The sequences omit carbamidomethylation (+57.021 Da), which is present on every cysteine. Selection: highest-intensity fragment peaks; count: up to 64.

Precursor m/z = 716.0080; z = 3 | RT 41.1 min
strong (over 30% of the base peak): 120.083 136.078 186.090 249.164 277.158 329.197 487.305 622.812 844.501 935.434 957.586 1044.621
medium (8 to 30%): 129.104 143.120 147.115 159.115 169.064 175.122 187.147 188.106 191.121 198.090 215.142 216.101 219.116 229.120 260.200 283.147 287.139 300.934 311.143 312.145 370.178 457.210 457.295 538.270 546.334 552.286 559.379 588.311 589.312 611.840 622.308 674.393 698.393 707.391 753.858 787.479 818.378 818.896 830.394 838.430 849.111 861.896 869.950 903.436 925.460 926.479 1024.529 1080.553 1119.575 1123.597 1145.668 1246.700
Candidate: YIFSEGGM[Oxidation]SETDDLQKPGR (prob. 90%)
PTMs: oxidation on M8; Calculated mass: 2144.9684 Da; Precursor mass error: +15.7 ppm; Neutral mass: 2145.002 Da; Residues the ladder does not order: Y1-I2, G6-Q15, P17-G18
Fragment annotation:
| m/z | ion |
|---|---|
| 175.122 | y1 |
| 329.197 | y3 |
| 457.295 | y4 |
| 753.858 | y14++ |
| 818.378 | y15++ |
| 861.896 | y16++ |
| 935.434 | y17++ |
| 277.158 | b2 |
| 903.436 | y17-CH4SO++ |
| 249.164 | a2 |
| 120.083 | Imm-F |
| 136.078 | Imm-Y |

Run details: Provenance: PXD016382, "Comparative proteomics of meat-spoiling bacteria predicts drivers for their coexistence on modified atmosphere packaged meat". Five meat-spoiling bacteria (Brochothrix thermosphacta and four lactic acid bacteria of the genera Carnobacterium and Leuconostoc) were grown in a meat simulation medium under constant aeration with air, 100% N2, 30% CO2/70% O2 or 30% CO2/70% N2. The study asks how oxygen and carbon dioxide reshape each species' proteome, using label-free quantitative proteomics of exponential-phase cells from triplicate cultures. Recorded for this sample: material: bacterial cells; medium: meat simulation medium; time: exponential growth phase. Protease for the digest: trypsin. For these measurements the instrument was Q Exactive HF-X and fragmentation was done by HCD.